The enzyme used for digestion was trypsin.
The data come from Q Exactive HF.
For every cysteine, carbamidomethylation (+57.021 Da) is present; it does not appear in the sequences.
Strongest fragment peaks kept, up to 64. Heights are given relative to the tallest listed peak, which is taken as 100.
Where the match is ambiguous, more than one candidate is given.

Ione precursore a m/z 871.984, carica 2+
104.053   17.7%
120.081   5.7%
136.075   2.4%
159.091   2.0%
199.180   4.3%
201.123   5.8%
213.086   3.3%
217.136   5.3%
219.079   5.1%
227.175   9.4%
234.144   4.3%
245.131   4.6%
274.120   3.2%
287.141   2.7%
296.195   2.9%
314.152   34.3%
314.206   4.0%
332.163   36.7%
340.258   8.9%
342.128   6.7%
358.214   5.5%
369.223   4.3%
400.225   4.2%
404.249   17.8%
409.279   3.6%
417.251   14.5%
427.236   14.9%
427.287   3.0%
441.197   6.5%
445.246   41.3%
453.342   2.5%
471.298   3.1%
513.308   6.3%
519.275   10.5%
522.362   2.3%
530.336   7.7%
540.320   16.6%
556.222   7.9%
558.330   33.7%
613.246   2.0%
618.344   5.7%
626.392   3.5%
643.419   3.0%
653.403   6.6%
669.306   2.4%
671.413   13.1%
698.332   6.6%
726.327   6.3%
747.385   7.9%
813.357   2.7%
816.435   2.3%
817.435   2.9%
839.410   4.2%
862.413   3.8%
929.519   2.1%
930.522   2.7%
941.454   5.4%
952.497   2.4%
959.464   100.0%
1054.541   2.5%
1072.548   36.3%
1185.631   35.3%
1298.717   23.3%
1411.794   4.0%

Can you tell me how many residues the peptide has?
Length: 16 residues.

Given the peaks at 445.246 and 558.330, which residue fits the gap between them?
The distance between the peaks is 113.084, which fits the residue mass of leucine or isoleucine (L/I), 113.084.

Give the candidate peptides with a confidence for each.
ISMIILLPDEVDGLSK, probability 0.99

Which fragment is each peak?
{"imm M": 104.053, "int(II-CO)": 199.180, "b2": 201.123, "int(PD)": 213.086, "int(MI-CO)": 217.136, "int(SM)": 219.079, "int(II)": 227.175, "y2": 234.144, "int(MI)": 245.131, "b3-H2O": 314.152, "b3": 332.163, "int(IIL)": 340.258, "int(PDE)": 342.128, "int(MII)": 358.214, "y4": 404.249, "a4": 417.251, "b4-H2O": 427.236, "int(PDEV)": 441.197, "b4": 445.246, "int(IILL)": 453.342, "int(MIIL)": 471.298, "y5": 519.275, "a5": 530.336, "b5-H2O": 540.320, "int(PDEVD)": 556.222, "b5": 558.330, "int(PDEVDG)": 613.246, "y6": 618.344, "a6": 643.419, "b6-H2O": 653.403, "b6": 671.413, "y7": 747.385, "y8": 862.413, "y9-H2O": 941.454, "y9": 959.464, "y10-H2O": 1054.541, "y10": 1072.548, "y11": 1185.631, "y12": 1298.717, "y13": 1411.794}

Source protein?
Leukocyte elastase inhibitor-like (LOC116293968, A0A6P8HXD8, Actinia tenebrosa), residues 267 to 282.

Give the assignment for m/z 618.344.
For m/z 618.344, the assignment is y6: the last 6 residues (VDGLSK), charge 1+.